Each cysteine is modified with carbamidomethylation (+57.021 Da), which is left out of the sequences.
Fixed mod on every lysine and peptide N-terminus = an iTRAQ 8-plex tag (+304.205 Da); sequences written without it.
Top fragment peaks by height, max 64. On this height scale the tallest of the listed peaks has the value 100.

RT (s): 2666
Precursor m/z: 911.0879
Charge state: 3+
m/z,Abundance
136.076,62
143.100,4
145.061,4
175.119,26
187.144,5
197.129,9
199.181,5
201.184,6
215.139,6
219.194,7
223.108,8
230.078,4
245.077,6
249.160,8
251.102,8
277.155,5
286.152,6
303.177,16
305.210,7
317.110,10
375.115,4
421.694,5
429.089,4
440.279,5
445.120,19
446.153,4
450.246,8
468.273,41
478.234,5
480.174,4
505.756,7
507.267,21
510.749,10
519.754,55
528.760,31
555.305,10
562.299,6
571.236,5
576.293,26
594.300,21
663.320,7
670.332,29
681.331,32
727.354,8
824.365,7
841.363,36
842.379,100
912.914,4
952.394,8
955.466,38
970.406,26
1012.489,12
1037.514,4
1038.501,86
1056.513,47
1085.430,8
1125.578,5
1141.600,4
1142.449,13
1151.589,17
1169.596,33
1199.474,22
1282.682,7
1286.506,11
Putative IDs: {"YSDGDLTLIYSGGDECSSGFQR": "confident"}
Modifications: only the fixed ones
Chemical formula: C109[13C]7H175N30[15N]O43S
Calculated monoisotopic mass: 2730.2386 Da
Error: +1.2 ppm
Intensity explained: 81%
Bond coverage: 21 of 21
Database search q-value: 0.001
Source protein: Cation-independent mannose-6-phosphate receptor (Igf2r, G3V824)
Order taken from the database: none
Matched peaks:
mz,ion
175.12,y1
303.18,y2
450.25,y3
507.27,y4
594.30,y5
681.33,y6
841.36,y7
970.41,y8
1085.43,y9
1142.45,y10
1199.47,y11
1286.51,y12
468.27,b1
555.31,b2
670.33,b3
727.35,b4
842.38,b5
955.47,b6
1056.51,b7
1169.60,b8
1282.68,b9
286.15,y2-NH3
576.29,y5-H2O
663.32,y6-H2O
952.39,y8-H2O
824.37,b5-H2O
1038.50,b7-H2O
1151.59,b8-H2O
440.28,a1
1141.60,a8
145.06,int(SG)
187.14,int(LT-CO)
197.13,int(LT-H2O)
215.14,int(LT)
223.11,int(YS-CO)
230.08,int(GGD)
245.08,int(DE)
249.16,int(IY-CO)
251.10,int(YS)
277.16,int(IY)
317.11,int(SGGD)
375.12,int(SDGD)
136.08,immonium Y
305.21,tag ion

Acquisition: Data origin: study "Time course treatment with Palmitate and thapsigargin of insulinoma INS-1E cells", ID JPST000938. Sample organism: Rattus rattus. Experimental condition: material: INS-1E insulinoma cells; strain: INS-1E. Digested with trypsin. Measured on LTQ Orbitrap Velos (HCD).